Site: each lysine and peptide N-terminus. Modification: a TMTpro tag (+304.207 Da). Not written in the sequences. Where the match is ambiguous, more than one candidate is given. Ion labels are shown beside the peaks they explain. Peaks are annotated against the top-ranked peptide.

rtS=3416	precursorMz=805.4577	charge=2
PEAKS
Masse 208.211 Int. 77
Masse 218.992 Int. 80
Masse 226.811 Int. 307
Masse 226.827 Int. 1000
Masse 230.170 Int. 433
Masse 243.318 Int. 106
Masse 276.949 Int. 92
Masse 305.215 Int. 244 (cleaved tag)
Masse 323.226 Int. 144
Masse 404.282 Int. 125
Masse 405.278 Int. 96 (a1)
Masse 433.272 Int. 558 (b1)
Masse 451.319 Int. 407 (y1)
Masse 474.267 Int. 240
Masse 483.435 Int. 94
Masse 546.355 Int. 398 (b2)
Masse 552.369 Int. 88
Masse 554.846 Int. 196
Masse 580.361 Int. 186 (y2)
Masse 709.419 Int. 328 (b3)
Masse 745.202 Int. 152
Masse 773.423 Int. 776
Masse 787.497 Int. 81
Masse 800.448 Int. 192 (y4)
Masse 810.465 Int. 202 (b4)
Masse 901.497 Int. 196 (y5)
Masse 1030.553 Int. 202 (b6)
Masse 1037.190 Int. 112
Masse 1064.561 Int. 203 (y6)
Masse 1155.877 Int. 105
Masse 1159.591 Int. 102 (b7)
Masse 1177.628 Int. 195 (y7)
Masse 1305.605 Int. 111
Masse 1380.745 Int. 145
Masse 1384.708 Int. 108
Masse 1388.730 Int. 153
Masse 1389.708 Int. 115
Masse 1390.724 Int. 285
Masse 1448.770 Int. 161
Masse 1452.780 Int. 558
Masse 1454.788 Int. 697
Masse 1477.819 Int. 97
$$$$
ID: QLYTGYEK
Reliability: very strong
Competing matches: none
Formula: C62[13C]14H118N12[15N]4O21
Precursor mass error: -0.0 ppm
Share of listed intensity explained: 35%

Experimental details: The protein sample was treated with trypsin for digestion. The data come from Orbitrap Fusion Lumos.